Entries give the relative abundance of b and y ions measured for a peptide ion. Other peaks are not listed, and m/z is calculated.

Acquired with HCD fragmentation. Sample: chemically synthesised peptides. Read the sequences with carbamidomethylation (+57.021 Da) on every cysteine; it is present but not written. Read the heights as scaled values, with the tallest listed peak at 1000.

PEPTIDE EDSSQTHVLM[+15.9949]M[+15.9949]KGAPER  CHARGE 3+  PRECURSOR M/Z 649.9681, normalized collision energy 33
	175.119 | 236 [y1+]
	245.077 | 226 [b2+]
	329.188 | 65 [y6++]
	332.109 | 58 [b3+]
	401.214 | 270 [y3+]
	402.705 | 88 [y7++]
	419.141 | 12 [b4+]
	472.251 | 110 [y4+]
	476.223 | 94 [y8++]
	529.273 | 1000 [y5+]
	532.765 | 143 [y9++]
	547.199 | 19 [b5+]
	582.299 | 111 [y10++]
	650.829 | 396 [y11++]
	657.368 | 208 [y6+]
	701.352 | 228 [y12++]
	765.382 | 70 [y13++]
	785.306 | 66 [b7+]
	804.403 | 97 [y7+]
	808.898 | 98 [y14++]
	852.414 | 167 [y15++]
	884.374 | 79 [b8+]
	909.927 | 57 [y16++]
	951.439 | 29 [y8+]
	997.458 | 51 [b9+]
	1064.523 | 25 [y9+]
	1163.591 | 17 [y10+]

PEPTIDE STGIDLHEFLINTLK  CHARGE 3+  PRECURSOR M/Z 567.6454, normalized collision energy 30
	147.113 | 72 [y1+]
	189.087 | 250 [b2+]
	246.108 | 23 [b3+]
	260.197 | 35 [y2+]
	359.193 | 13 [b4+]
	361.245 | 39 [y3+]
	475.287 | 73 [y4+]
	557.816 | 153 [y9++]
	588.372 | 66 [y5+]
	613.824 | 17 [b11++]
	614.358 | 142 [y10++]
	671.872 | 178 [y11++]
	701.456 | 50 [y6+]
	728.414 | 139 [y12++]
	756.925 | 1000 [y13++]
	807.448 | 110 [y14++]
	848.524 | 103 [y7+]
	977.567 | 144 [y8+]
	1114.625 | 72 [y9+]

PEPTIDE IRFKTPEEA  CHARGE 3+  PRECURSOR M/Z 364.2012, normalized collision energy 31
	270.192 | 471 [b2+]
	323.705 | 583 [b5++]
	372.232 | 946 [b6++]
	417.261 | 305 [b3+]
	436.753 | 399 [b7++]
	545.356 | 1000 [b4+]
	646.404 | 662 [b5+]

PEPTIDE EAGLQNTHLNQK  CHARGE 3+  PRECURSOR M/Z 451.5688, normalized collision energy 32
	147.113 | 496 [y1+]
	201.087 | 133 [b2+]
	275.171 | 85 [y2+]
	320.182 | 222 [y5++]
	370.706 | 134 [y6++]
	389.214 | 428 [y3+]
	427.728 | 458 [y7++]
	482.746 | 1000 [b9++]
	491.757 | 413 [y8++]
	502.298 | 451 [y4+]
	548.299 | 199 [y9++]
	576.810 | 412 [y10++]
	612.328 | 45 [y11++]
	639.357 | 379 [y5+]
	740.405 | 241 [y6+]
	854.448 | 457 [y7+]
	964.485 | 35 [b9+]
	982.506 | 105 [y8+]

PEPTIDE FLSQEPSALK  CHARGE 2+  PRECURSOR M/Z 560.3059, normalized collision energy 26
	147.113 | 28 [y1+]
	260.197 | 19 [y2+]
	261.160 | 281 [b2+]
	331.234 | 4 [y3+]
	348.192 | 48 [b3+]
	386.714 | 11 [y7++]
	418.266 | 3 [y4+]
	430.230 | 81 [y8++]
	476.250 | 11 [b4+]
	486.772 | 34 [y9++]
	515.319 | 169 [y5+]
	605.293 | 27 [b5+]
	644.361 | 118 [y6+]
	772.420 | 92 [y7+]
	859.452 | 1000 [y8+]
	972.536 | 61 [y9+]

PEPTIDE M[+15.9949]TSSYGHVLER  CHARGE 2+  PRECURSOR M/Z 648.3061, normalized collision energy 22
	175.119 | 370 [y1+]
	249.090 | 1000 [b2+]
	304.162 | 260 [y2+]
	336.122 | 189 [b3+]
	417.246 | 521 [y3+]
	423.154 | 152 [b4+]
	437.233 | 25 [y7++]
	480.749 | 80 [y8++]
	516.314 | 367 [y4+]
	524.265 | 563 [y9++]
	561.250 | 25 [b10++]
	574.788 | 105 [y10++]
	586.218 | 101 [b5+]
	643.239 | 81 [b6+]
	653.373 | 367 [y5+]
	710.394 | 969 [y6+]
	780.298 | 209 [b7+]
	873.458 | 463 [y7+]
	879.367 | 286 [b8+]
	960.490 | 525 [y8+]
	992.451 | 142 [b9+]
	1047.522 | 779 [y9+]
	1121.493 | 181 [b10+]
	1148.569 | 130 [y10+]